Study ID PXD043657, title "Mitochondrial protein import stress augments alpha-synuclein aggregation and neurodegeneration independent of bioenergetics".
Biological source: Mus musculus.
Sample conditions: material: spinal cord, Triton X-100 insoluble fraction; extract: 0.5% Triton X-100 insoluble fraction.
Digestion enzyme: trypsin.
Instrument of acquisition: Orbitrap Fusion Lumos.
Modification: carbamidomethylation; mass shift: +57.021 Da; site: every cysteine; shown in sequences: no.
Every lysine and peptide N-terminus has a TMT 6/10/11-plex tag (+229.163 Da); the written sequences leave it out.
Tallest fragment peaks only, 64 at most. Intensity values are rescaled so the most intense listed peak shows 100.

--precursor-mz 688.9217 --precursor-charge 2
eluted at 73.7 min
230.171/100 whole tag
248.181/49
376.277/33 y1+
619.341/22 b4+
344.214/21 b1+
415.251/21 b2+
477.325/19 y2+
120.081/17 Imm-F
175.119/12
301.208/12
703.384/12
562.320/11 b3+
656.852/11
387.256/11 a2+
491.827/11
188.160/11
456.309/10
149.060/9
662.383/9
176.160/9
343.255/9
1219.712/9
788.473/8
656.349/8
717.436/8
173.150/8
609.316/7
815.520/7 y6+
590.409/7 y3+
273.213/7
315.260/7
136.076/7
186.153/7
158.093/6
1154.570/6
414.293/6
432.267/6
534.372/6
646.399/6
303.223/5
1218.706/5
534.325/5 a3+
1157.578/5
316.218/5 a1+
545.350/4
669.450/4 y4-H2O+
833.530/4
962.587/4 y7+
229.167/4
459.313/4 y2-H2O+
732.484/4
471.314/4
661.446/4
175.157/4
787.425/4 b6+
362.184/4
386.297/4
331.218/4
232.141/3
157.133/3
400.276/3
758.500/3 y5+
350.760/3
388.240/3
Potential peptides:
  NAFGAPLTK 98%
Mods: only the fixed ones | Elemental formula: C58[13C]8H107N13[15N]2O16 | Theoretical neutral mass: 1375.8229 Da | Mass error: +4.3 ppm | Bond coverage: 7 of 8 | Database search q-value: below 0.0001 | Protein: Short-chain specific acyl-CoA dehydrogenase, mitochondrial (Acads, Q07417) | Location: 298-306 | Stretches of unproven order: A5-P6